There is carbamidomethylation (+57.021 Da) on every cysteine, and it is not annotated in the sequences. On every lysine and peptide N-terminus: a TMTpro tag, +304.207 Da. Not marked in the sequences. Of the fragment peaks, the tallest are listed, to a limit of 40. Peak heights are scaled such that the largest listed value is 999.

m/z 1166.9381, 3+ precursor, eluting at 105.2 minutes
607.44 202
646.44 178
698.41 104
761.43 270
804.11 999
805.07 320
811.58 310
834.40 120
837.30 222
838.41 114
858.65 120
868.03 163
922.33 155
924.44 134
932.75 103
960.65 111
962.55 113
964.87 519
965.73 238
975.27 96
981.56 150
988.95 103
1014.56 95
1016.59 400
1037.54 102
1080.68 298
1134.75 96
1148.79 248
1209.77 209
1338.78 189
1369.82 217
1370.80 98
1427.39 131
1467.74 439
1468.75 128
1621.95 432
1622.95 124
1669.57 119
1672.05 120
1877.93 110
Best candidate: LIDDYGVEEEPAELPEGTSLTVDN[Deamidated]KR
Conf.: confident, 98%
Alternatives: none
PTMs: deamidation on N24
Calculated monoisotopic mass: 3497.7910 Da
Precursor mass error: +0.4 ppm
Cleavages seen: 14 of 25
Observed mass: 3497.792 Da
Marked peaks: {"607.44": "y_2", "646.44": "b_3", "698.41": "y_10^2", "761.43": "b_4", "811.58": "y_12^2", "868.03": "y_13^2", "924.44": "b_5", "932.75": "y_14^2", "981.56": "b_6", "1016.59": "y_16^2", "1037.54": "y_6", "1080.68": "b_7", "1209.77": "b_8", "1338.78": "y_9", "1369.82": "y_22^2", "1427.39": "y_23^2", "1467.74": "b_10", "1468.75": "b_10 13C", "1621.95": "y_12", "1622.95": "y_12 13C", "1877.93": "b_14"}

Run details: Sample: Rattus norvegicus. Sample details: strain: Sprague Dawley; material: supraoptic nucleus (neuronal cell bodies); group: treatments mixed within TMT plex: control and 48 h water deprivation; fraction: 12. For digestion, trypsin was used. MS/MS on Orbitrap Fusion Lumos, fragmentation by CID. Low-resolution MS/MS; allow 0.5 m/z on fragment masses.